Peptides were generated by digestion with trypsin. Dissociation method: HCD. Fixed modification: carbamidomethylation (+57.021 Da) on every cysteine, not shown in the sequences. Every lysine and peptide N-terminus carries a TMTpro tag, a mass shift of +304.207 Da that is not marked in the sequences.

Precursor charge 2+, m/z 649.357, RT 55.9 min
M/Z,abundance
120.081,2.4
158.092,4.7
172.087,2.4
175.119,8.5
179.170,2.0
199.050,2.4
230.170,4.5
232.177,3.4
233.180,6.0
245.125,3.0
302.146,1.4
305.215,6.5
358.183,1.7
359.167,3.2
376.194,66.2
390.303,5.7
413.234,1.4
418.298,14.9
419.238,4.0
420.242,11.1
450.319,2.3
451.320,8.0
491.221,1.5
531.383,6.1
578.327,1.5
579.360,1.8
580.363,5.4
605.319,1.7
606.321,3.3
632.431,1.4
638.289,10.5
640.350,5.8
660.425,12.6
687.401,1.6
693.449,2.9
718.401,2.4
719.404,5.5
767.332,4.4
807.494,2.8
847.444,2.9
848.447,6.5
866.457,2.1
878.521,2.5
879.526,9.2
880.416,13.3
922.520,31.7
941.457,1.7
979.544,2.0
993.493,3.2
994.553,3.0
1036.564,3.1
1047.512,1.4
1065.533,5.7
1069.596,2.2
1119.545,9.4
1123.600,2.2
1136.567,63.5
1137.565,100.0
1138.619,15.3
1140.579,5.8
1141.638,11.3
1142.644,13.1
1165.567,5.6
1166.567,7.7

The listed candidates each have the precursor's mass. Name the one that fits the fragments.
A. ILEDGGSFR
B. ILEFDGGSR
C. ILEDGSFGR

B.

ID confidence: 99%
Fragment ions: 120.08 -> F immonium; 158.09 -> y(1)-NH3; 175.12 -> y(1); 245.13 -> y(2)-NH3; 302.15 -> y(3)-NH3; 305.22 -> intact tag; 358.18 -> y(4)-H2O; 359.17 -> y(4)-NH3; 376.19 -> y(4); 390.30 -> a(1); 418.30 -> b(1); 491.22 -> y(5); 531.38 -> b(2); 632.43 -> a(3); 638.29 -> y(6); 640.35 -> p-H2O^2; 660.43 -> b(3); 767.33 -> y(7); 807.49 -> b(4); 880.42 -> y(8); 922.52 -> b(5); 979.54 -> b(6); 1036.56 -> b(7); 1123.60 -> b(8)